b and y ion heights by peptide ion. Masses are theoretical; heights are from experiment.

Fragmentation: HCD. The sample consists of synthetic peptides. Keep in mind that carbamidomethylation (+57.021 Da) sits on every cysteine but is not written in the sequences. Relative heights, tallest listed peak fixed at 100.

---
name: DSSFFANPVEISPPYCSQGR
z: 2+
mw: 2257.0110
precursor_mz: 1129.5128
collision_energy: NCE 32
peakList:
- mz: 175.119
  intensity: 5
  annotation: "y1"
- mz: 203.066
  intensity: 2
  annotation: "b2"
- mz: 232.140
  intensity: 6
  annotation: "y2"
- mz: 290.098
  intensity: 4
  annotation: "b3"
- mz: 360.199
  intensity: 3
  annotation: "y3"
- mz: 437.167
  intensity: 6
  annotation: "b4"
- mz: 447.231
  intensity: 7
  annotation: "y4"
- mz: 584.235
  intensity: 6
  annotation: "b5"
- mz: 607.262
  intensity: 7
  annotation: "y5"
- mz: 655.272
  intensity: 7
  annotation: "b6"
- mz: 745.359
  intensity: 2
  annotation: "y13 2+"
- mz: 769.315
  intensity: 5
  annotation: "b7"
- mz: 770.325
  intensity: 5
  annotation: "y6"
- mz: 867.378
  intensity: 10
  annotation: "y7"
- mz: 964.431
  intensity: 100
  annotation: "y8"
- mz: 965.436
  intensity: 52
  annotation: "b9"
- mz: 1051.463
  intensity: 83
  annotation: "y9"
- mz: 1094.479
  intensity: 3
  annotation: "b10"
- mz: 1164.547
  intensity: 32
  annotation: "y10"
- mz: 1293.589
  intensity: 31
  annotation: "y11"
- mz: 1294.595
  intensity: 17
  annotation: "b12"
- mz: 1392.658
  intensity: 8
  annotation: "y12"
- mz: 1489.710
  intensity: 70
  annotation: "y13"
- mz: 1603.753
  intensity: 13
  annotation: "y14"
- mz: 1674.790
  intensity: 7
  annotation: "y15"

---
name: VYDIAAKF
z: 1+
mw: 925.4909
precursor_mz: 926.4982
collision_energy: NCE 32
peakList:
- mz: 263.139
  intensity: 13
  annotation: "b2"
- mz: 294.181
  intensity: 33
  annotation: "y2"
- mz: 365.218
  intensity: 18
  annotation: "y3"
- mz: 378.166
  intensity: 100
  annotation: "b3"
- mz: 436.255
  intensity: 20
  annotation: "y4"
- mz: 491.250
  intensity: 11
  annotation: "b4"
- mz: 549.340
  intensity: 7
  annotation: "y5"
- mz: 562.287
  intensity: 16
  annotation: "b5"
- mz: 633.324
  intensity: 8
  annotation: "b6"
- mz: 664.366
  intensity: 5
  annotation: "y6"

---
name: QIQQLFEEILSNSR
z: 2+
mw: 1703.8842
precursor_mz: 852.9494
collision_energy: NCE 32
peakList:
- mz: 175.119
  intensity: 10
  annotation: "y1"
- mz: 242.150
  intensity: 22
  annotation: "b2"
- mz: 262.151
  intensity: 6
  annotation: "y2"
- mz: 370.208
  intensity: 33
  annotation: "b3"
- mz: 376.194
  intensity: 10
  annotation: "y3"
- mz: 463.226
  intensity: 41
  annotation: "y4"
- mz: 498.267
  intensity: 10
  annotation: "b4"
- mz: 576.310
  intensity: 37
  annotation: "y5"
- mz: 611.351
  intensity: 5
  annotation: "b5"
- mz: 668.349
  intensity: 1
  annotation: "y11 2+"
- mz: 689.394
  intensity: 26
  annotation: "y6"
- mz: 732.378
  intensity: 1
  annotation: "y12 2+"
- mz: 818.437
  intensity: 33
  annotation: "y7"
- mz: 887.462
  intensity: 1
  annotation: "b7"
- mz: 947.479
  intensity: 51
  annotation: "y8"
- mz: 1016.505
  intensity: 2
  annotation: "b8"
- mz: 1094.548
  intensity: 100
  annotation: "y9"
- mz: 1129.589
  intensity: 1
  annotation: "b9"
- mz: 1207.632
  intensity: 48
  annotation: "y10"
- mz: 1335.690
  intensity: 32
  annotation: "y11"
- mz: 1463.749
  intensity: 32
  annotation: "y12"
- mz: 1576.833
  intensity: 1
  annotation: "y13"

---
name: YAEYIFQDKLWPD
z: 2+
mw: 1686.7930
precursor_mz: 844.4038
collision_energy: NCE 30
peakList:
- mz: 134.045
  intensity: 3
  annotation: "y1"
- mz: 231.098
  intensity: 100
  annotation: "y2"
- mz: 235.108
  intensity: 16
  annotation: "b2"
- mz: 364.150
  intensity: 27
  annotation: "b3"
- mz: 417.177
  intensity: 5
  annotation: "y3"
- mz: 527.214
  intensity: 9
  annotation: "b4"
- mz: 640.298
  intensity: 4
  annotation: "b5"
- mz: 1048.510
  intensity: 5
  annotation: "y8"
- mz: 1271.631
  intensity: 16
  annotation: "b10"
- mz: 1457.710
  intensity: 7
  annotation: "b11"

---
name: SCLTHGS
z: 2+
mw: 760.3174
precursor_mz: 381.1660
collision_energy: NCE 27
peakList:
- mz: 106.050
  intensity: 7
  annotation: "y1"
- mz: 163.071
  intensity: 5
  annotation: "y2"
- mz: 248.070
  intensity: 53
  annotation: "b2"
- mz: 300.130
  intensity: 93
  annotation: "y3"
- mz: 300.134
  intensity: 93
  annotation: "b5 2+"
- mz: 328.645
  intensity: 14
  annotation: "b6 2+"
- mz: 337.650
  intensity: 27
  annotation: "y6 2+"
- mz: 361.154
  intensity: 1
  annotation: "b3"
- mz: 401.178
  intensity: 57
  annotation: "y4"
- mz: 514.262
  intensity: 100
  annotation: "y5"
- mz: 674.293
  intensity: 17
  annotation: "y6"

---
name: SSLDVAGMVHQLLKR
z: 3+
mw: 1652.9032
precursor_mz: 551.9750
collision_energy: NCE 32
peakList:
- mz: 175.071
  intensity: 24
  annotation: "b2"
- mz: 175.119
  intensity: 19
  annotation: "y1"
- mz: 288.155
  intensity: 3
  annotation: "b3"
- mz: 303.214
  intensity: 3
  annotation: "y2"
- mz: 397.753
  intensity: 7
  annotation: "y6 2+"
- mz: 403.182
  intensity: 19
  annotation: "b4"
- mz: 416.298
  intensity: 5
  annotation: "y3"
- mz: 447.288
  intensity: 5
  annotation: "y7 2+"
- mz: 502.251
  intensity: 3
  annotation: "b5"
- mz: 512.808
  intensity: 6
  annotation: "y8 2+"
- mz: 529.382
  intensity: 6
  annotation: "y4"
- mz: 541.319
  intensity: 46
  annotation: "y9 2+"
- mz: 576.837
  intensity: 87
  annotation: "y10 2+"
- mz: 626.371
  intensity: 52
  annotation: "y11 2+"
- mz: 657.441
  intensity: 8
  annotation: "y5"
- mz: 676.356
  intensity: 5
  annotation: "b13 2+"
- mz: 683.885
  intensity: 100
  annotation: "y12 2+"
- mz: 740.427
  intensity: 45
  annotation: "y13 2+"
- mz: 783.943
  intensity: 5
  annotation: "y14 2+"
- mz: 794.500
  intensity: 13
  annotation: "y6"
- mz: 893.568
  intensity: 9
  annotation: "y7"
- mz: 1081.630
  intensity: 4
  annotation: "y9"
- mz: 1152.667
  intensity: 3
  annotation: "y10"

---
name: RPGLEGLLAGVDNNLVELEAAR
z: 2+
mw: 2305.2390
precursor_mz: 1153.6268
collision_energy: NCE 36
peakList:
- mz: 175.119
  intensity: 84
  annotation: "y1"
- mz: 254.161
  intensity: 41
  annotation: "b2"
- mz: 317.193
  intensity: 62
  annotation: "y3"
- mz: 553.309
  intensity: 39
  annotation: "b5"
- mz: 559.320
  intensity: 59
  annotation: "y5"
- mz: 610.331
  intensity: 13
  annotation: "b6"
- mz: 688.362
  intensity: 13
  annotation: "y6"
- mz: 703.873
  intensity: 20
  annotation: "b14 2+"
- mz: 760.415
  intensity: 25
  annotation: "b15 2+"
- mz: 787.431
  intensity: 9
  annotation: "y7"
- mz: 836.499
  intensity: 14
  annotation: "b8"
- mz: 900.515
  intensity: 11
  annotation: "y8"
- mz: 907.536
  intensity: 24
  annotation: "b9"
- mz: 964.557
  intensity: 16
  annotation: "b10"
- mz: 1063.626
  intensity: 20
  annotation: "b11"
- mz: 1128.601
  intensity: 100
  annotation: "y10"
- mz: 1178.653
  intensity: 94
  annotation: "b12"
- mz: 1292.696
  intensity: 10
  annotation: "b13"
- mz: 1399.718
  intensity: 19
  annotation: "y13"
- mz: 1406.739
  intensity: 10
  annotation: "b14"
- mz: 1470.755
  intensity: 16
  annotation: "y14"
- mz: 1618.891
  intensity: 10
  annotation: "b16"
- mz: 1747.934
  intensity: 9
  annotation: "b17"
- mz: 1753.944
  intensity: 10
  annotation: "y17"

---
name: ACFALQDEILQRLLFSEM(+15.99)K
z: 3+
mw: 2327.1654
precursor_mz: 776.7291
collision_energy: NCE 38
peakList:
- mz: 147.113
  intensity: 15
  annotation: "y1"
- mz: 232.075
  intensity: 100
  annotation: "b2"
- mz: 294.148
  intensity: 33
  annotation: "y2"
- mz: 379.143
  intensity: 60
  annotation: "b3"
- mz: 423.191
  intensity: 6
  annotation: "y3"
- mz: 450.181
  intensity: 11
  annotation: "b4"
- mz: 510.223
  intensity: 15
  annotation: "y4"
- mz: 563.265
  intensity: 2
  annotation: "b5"
- mz: 584.313
  intensity: 2
  annotation: "y9 2+"
- mz: 657.291
  intensity: 11
  annotation: "y5"
- mz: 761.919
  intensity: 4
  annotation: "y12 2+"
- mz: 770.375
  intensity: 4
  annotation: "y6"
- mz: 819.432
  intensity: 7
  annotation: "y13 2+"
- mz: 883.459
  intensity: 8
  annotation: "y7"
- mz: 883.461
  intensity: 8
  annotation: "y14 2+"
- mz: 940.003
  intensity: 5
  annotation: "y15 2+"
- mz: 1039.560
  intensity: 5
  annotation: "y8"
- mz: 1167.619
  intensity: 4
  annotation: "y9"
- mz: 1280.703
  intensity: 7
  annotation: "y10"
- mz: 1393.787
  intensity: 2
  annotation: "y11"
- mz: 1637.857
  intensity: 3
  annotation: "y13"

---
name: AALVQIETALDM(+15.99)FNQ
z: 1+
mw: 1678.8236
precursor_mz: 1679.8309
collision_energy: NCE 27
peakList:
- mz: 256.166
  intensity: 7
  annotation: "b3"
- mz: 355.234
  intensity: 10
  annotation: "b4"
- mz: 408.188
  intensity: 5
  annotation: "y3"
- mz: 483.293
  intensity: 22
  annotation: "b5"
- mz: 555.223
  intensity: 11
  annotation: "y4"
- mz: 596.377
  intensity: 42
  annotation: "b6"
- mz: 670.250
  intensity: 10
  annotation: "y5"
- mz: 725.419
  intensity: 40
  annotation: "b7"
- mz: 783.334
  intensity: 28
  annotation: "y6"
- mz: 826.467
  intensity: 55
  annotation: "b8"
- mz: 854.371
  intensity: 36
  annotation: "y7"
- mz: 897.504
  intensity: 100
  annotation: "b9"
- mz: 955.419
  intensity: 51
  annotation: "y8"
- mz: 1010.588
  intensity: 64
  annotation: "b10"
- mz: 1084.462
  intensity: 32
  annotation: "y9"
- mz: 1125.615
  intensity: 52
  annotation: "b11"
- mz: 1197.546
  intensity: 19
  annotation: "y10"
- mz: 1272.650
  intensity: 44
  annotation: "b12"
- mz: 1325.604
  intensity: 22
  annotation: "y11"
- mz: 1419.719
  intensity: 37
  annotation: "b13"
- mz: 1424.673
  intensity: 6
  annotation: "y12"
- mz: 1533.762
  intensity: 19
  annotation: "b14"

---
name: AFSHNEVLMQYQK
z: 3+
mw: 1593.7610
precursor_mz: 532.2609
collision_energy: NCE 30
peakList:
- mz: 147.113
  intensity: 33
  annotation: "y1"
- mz: 219.113
  intensity: 18
  annotation: "b2"
- mz: 275.171
  intensity: 10
  annotation: "y2"
- mz: 343.648
  intensity: 9
  annotation: "b6 2+"
- mz: 349.171
  intensity: 6
  annotation: "y5 2+"
- mz: 438.235
  intensity: 37
  annotation: "y3"
- mz: 566.293
  intensity: 46
  annotation: "y4"
- mz: 686.289
  intensity: 97
  annotation: "b6"
- mz: 688.835
  intensity: 26
  annotation: "y11 2+"
- mz: 697.334
  intensity: 100
  annotation: "y5"
- mz: 785.358
  intensity: 79
  annotation: "b7"
- mz: 810.418
  intensity: 83
  annotation: "y6"
- mz: 898.442
  intensity: 32
  annotation: "b8"
- mz: 909.486
  intensity: 8
  annotation: "y7"
- mz: 1152.572
  intensity: 7
  annotation: "y9"

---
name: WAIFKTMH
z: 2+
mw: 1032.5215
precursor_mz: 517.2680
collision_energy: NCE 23
peakList:
- mz: 156.077
  intensity: 46
  annotation: "y1"
- mz: 258.124
  intensity: 100
  annotation: "b2"
- mz: 287.117
  intensity: 6
  annotation: "y2"
- mz: 332.168
  intensity: 1
  annotation: "y5 2+"
- mz: 371.208
  intensity: 22
  annotation: "b3"
- mz: 388.165
  intensity: 14
  annotation: "y3"
- mz: 388.710
  intensity: 37
  annotation: "y6 2+"
- mz: 424.228
  intensity: 28
  annotation: "y7 2+"
- mz: 516.260
  intensity: 20
  annotation: "y4"
- mz: 518.276
  intensity: 4
  annotation: "b4"
- mz: 646.371
  intensity: 1
  annotation: "b5"
- mz: 663.328
  intensity: 72
  annotation: "y5"
- mz: 747.419
  intensity: 4
  annotation: "b6"
- mz: 776.412
  intensity: 94
  annotation: "y6"
- mz: 847.449
  intensity: 37
  annotation: "y7"
- mz: 878.459
  intensity: 16
  annotation: "b7"